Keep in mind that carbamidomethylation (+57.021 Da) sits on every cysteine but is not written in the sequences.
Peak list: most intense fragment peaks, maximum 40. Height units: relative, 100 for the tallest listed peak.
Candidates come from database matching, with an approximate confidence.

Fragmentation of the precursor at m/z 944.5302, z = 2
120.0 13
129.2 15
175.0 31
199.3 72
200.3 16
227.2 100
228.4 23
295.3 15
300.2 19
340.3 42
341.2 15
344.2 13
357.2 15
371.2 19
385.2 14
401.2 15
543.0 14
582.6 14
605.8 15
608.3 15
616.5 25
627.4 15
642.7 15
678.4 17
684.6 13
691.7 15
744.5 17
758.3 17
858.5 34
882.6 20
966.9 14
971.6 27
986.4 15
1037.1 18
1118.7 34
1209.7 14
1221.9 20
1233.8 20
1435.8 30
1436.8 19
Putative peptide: IIIISDDFINQTLINR
Confidence: very high, 99%
Modifications: none; Formula: C85H142N22O26; Theoretical neutral mass: 1887.0466 Da; Precursor error: -0.4 ppm; Explained intensity: 55%; Bond coverage: 10 of 15; Order taken from the database: S5-D6, T12-N15
What each peak is: 120.0 [immonium F], 175.0 [y1], 199.3 [a2], 227.2 [b2], 340.3 [b3], 385.2 [y3-NH3], 616.5 [y5], 627.4 [a6], 744.5 [y6], 858.5 [y7], 971.6 [y8], 1118.7 [y9], 1233.8 [y10], 1435.8 [y12], 1436.8 [y12 isotope]

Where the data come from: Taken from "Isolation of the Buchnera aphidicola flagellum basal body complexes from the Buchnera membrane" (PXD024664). The sample derives from Buchnera aphidicola str. APS (Acyrthosiphon pisum). Buchnera cells isolated from pea aphids, lysed (lysozyme, EDTA, Triton, DNase), pH 10, 5000g spins, 30,000g pellet in TET buffer; SDS-PAGE bands excised; C18 nanoLC-MS/MS on Orbitrap Fusion, HCD; SEQUEST/Proteome Discoverer. Recorded for this sample: strain: APS (symbiont of Acyrthosiphon pisum); material: Buchnera cells isolated from pea aphids; host: Acyrthosiphon pisum line LSR1, 4th instar. The protease used was trypsin. MS/MS acquired on Orbitrap Fusion. Low-resolution MS/MS; allow 0.5 m/z on fragment masses.